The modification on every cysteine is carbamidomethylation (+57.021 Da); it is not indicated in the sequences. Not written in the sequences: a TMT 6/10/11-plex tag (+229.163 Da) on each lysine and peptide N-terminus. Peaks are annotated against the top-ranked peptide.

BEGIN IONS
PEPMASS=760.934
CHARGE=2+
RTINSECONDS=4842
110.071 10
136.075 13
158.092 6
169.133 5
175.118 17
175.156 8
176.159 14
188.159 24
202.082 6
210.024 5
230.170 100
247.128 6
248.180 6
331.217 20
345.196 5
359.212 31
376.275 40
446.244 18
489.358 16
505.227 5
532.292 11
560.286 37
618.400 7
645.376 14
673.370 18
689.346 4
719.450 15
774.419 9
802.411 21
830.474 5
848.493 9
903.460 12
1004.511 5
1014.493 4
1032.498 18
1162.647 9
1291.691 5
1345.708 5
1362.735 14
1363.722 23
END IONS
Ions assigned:
- y1 +K, 376.275
- y2 +L, 489.358
- y3 +E, 618.400
- y4 +T, 719.450
- y5 +E, 848.493
- y8 +SNL, 1162.647
- b1 +E, 359.212
- b2 +S, 446.244
- b3 +N, 560.286
- b4 +L, 673.370
- b5 +E, 802.411
- b6 +T, 903.460
- b7 +E, 1032.498
- y5-H2O, 830.474
- b7-H2O, 1014.493
- a1, 331.217
- a3, 532.292
- a4, 645.376
- a5, 774.419
- a7, 1004.511
- internal SN, 202.082
- whole tag, 230.170
Candidate sequences:
  ESNLETELK, probability 99%
PTMs: only the fixed ones
Monoisotopic mass: 1519.8499 Da
Bond coverage: 8 of 8
Protein: Golgin subfamily A member 4 (GOLGA4, Q13439)
Location: 1513-1521
Protein's organism: Homo sapiens

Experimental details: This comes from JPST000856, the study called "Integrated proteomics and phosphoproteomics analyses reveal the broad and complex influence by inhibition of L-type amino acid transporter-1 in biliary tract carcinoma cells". This sample is of Homo sapiens origin. Conditions of this sample: strain: KKU-213; material: biliary tract cancer cells; extract: whole proteome. Peptides were produced with trypsin as the protease. Source instrument: Q Exactive.